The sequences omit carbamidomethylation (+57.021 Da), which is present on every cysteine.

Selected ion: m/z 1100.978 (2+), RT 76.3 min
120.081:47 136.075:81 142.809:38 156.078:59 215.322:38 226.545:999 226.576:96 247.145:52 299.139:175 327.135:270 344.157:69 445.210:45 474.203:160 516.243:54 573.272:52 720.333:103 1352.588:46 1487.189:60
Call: YYFVYNSDSNEVGFATTSH, 0.90
Theoretical neutral mass: 2199.9385 Da
Share of listed intensity explained: 48%
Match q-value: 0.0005
Observed mass: 2199.941 Da
Cleavage: one end was not made by the enzyme
Order taken from the database: Y5-V12, G13-F14, T17-S18
Explained peaks: 156.078 (y1 +H), 344.157 (y3 +TS), 445.210 (y4 +T), 516.243 (y5 +A), 720.333 (y7 +GF), 327.135 (b2 +YY), 474.203 (b3 +F), 573.272 (b4 +V), 299.139 (a2), 247.145 (internal FV), 120.081 (F immonium), 136.075 (Y immonium)

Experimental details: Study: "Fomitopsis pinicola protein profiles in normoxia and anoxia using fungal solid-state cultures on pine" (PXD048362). The analysed material came from Fomitopsis pinicola. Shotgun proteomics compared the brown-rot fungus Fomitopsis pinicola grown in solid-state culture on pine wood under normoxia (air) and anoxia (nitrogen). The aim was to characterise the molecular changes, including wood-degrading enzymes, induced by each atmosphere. Protease: trypsin. The peptides were measured on Orbitrap Exploris 480.